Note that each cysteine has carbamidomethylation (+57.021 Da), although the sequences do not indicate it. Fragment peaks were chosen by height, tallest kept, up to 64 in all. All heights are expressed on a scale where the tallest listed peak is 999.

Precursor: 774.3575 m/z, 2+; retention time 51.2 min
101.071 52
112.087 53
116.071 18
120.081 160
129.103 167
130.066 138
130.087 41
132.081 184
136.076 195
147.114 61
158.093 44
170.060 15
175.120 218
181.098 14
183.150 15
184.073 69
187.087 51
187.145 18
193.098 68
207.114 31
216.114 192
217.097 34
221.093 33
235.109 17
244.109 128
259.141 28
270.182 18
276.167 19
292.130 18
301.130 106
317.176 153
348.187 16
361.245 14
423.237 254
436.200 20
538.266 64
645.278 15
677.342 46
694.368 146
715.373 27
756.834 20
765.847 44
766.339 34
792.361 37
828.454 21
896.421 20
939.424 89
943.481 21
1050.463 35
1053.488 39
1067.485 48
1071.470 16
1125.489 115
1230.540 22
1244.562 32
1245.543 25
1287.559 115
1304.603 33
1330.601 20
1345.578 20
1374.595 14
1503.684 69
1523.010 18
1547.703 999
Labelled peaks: 175.120: y1 | 276.167: y2 | 423.237: y3 | 538.266: y4 | 694.368: y5 | 1304.603: y10 | 244.109: b2 | 301.130: b3 | 1125.489: b9 | 158.093: y1-NH3 | 259.141: y2-NH3 | 677.342: y5-NH3 | 792.361: y6-NH3 | 939.424: y7-NH3 | 1067.485: y8-NH3 | 216.114: a2 | 765.847: p-NH3²⁺ | 1547.703: p | 193.098: internal GY-CO | 221.093: internal GY | 292.130: internal YQ | 101.071: immonium Q | 112.087: immonium R-NH3 | 120.081: immonium F | 136.076: immonium Y
Best match: GWGYQFDRDFTR
Reliability: 99%
PTMs: none
Formula: C71H94N20O20
Calculated mass: 1546.6953 Da
Share of listed intensity explained: 66%
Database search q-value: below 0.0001
Precursor neutral mass: 1546.700 Da
Stretches of unproven order: G1-W2, Y4-D7

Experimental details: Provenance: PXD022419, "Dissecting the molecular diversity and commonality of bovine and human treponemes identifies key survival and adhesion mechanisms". The sample: material: cell pellet. Proteolytic enzyme: trypsin. Tandem mass spectra were obtained on Q Exactive.